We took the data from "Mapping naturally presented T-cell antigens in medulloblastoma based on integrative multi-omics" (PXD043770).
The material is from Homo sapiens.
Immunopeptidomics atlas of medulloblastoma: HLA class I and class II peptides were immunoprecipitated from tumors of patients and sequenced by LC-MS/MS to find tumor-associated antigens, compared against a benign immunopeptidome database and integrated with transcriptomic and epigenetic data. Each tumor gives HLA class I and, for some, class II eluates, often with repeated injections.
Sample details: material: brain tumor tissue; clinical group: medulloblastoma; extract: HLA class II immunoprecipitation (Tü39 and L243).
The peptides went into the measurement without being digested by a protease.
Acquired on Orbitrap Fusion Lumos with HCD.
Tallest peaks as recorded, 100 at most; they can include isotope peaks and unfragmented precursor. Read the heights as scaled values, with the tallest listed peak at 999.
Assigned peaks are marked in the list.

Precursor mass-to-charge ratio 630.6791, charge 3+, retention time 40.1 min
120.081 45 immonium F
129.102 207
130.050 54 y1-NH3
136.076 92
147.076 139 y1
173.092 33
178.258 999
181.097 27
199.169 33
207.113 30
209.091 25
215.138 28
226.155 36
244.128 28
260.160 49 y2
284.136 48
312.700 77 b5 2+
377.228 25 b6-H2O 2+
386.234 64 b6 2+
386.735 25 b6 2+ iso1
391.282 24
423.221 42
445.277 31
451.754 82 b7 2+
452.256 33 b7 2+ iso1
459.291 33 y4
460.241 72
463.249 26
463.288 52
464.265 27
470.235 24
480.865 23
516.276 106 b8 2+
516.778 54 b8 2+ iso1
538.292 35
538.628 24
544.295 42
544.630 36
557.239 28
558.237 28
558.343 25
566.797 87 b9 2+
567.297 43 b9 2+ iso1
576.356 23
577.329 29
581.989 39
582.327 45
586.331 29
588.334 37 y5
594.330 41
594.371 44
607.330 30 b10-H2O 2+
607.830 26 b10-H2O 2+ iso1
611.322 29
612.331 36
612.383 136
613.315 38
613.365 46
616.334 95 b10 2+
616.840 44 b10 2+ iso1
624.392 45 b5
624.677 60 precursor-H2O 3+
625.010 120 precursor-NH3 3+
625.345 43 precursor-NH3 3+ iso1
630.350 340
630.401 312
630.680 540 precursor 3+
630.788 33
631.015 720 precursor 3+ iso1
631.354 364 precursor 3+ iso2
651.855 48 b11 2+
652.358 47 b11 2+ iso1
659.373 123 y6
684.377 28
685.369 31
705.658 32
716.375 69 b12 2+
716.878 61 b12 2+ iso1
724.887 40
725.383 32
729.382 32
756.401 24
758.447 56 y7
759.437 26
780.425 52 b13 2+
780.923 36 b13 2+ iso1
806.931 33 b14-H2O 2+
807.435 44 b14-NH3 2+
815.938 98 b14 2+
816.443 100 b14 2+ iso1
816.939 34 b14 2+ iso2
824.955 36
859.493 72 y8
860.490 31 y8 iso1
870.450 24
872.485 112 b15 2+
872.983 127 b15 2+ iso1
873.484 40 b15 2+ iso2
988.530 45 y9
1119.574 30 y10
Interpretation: RKNPKFMETVAEKALQ
Assignment confidence: 0.99
PTMs: none | Chemical formula: C83H140N24O24S | Mass error: -2.0 ppm | Bond coverage: 11 of 15 | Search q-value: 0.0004